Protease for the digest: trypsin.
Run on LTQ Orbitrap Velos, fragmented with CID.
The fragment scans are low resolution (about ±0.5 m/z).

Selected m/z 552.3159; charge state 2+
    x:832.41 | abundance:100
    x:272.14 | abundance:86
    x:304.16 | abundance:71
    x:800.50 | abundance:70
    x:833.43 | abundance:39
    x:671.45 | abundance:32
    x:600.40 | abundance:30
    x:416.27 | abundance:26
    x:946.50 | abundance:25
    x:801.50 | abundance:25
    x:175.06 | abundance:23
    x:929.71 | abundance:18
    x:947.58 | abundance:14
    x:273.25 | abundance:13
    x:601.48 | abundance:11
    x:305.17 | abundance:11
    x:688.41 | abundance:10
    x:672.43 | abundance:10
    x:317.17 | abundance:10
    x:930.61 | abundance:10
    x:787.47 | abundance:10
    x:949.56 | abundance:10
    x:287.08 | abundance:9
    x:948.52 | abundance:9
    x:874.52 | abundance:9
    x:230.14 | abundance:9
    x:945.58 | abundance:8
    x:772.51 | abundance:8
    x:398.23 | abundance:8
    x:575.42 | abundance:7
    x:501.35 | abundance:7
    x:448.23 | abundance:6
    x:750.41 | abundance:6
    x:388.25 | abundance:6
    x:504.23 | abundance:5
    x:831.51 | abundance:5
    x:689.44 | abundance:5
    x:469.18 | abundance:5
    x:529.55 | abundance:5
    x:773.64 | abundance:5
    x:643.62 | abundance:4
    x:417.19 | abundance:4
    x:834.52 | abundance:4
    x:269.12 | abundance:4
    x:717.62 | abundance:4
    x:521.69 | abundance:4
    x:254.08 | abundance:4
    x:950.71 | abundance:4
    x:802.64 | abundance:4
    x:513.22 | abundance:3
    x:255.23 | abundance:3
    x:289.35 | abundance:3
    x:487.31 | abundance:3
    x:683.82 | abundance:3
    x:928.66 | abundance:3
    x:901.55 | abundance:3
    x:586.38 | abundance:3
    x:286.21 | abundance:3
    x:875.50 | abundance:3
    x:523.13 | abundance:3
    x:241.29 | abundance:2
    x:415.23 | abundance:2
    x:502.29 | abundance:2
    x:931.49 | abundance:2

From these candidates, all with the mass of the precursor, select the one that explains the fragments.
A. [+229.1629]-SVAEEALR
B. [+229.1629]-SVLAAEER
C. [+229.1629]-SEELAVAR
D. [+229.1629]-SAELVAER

It is B, [+229.1629]-SVLAAEER. Compare the matched b and y ions: 7 for A, 13 for B, 8 for C and 7 for D.

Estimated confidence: very high
Identified fragments: y2 = 304.16, b6 = 800.50, b5 = 671.45, b4 = 600.40, b2 = 416.27, b6 isotope = 801.50, y1 = 175.06, b4 isotope = 601.48, y6 = 688.41, b5 isotope = 672.43, b1 = 317.17, y7 = 787.47, y2-NH3 = 287.08, a6 = 772.51, b2-H2O = 398.23, y5 = 575.42, a3 = 501.35, a2 = 388.25, y4 = 504.23, y6 isotope = 689.44, b2 isotope = 417.19, a1 = 289.35, y4-NH3 = 487.31, a7 = 901.55, y2-H2O = 286.21, y3-H2O = 415.23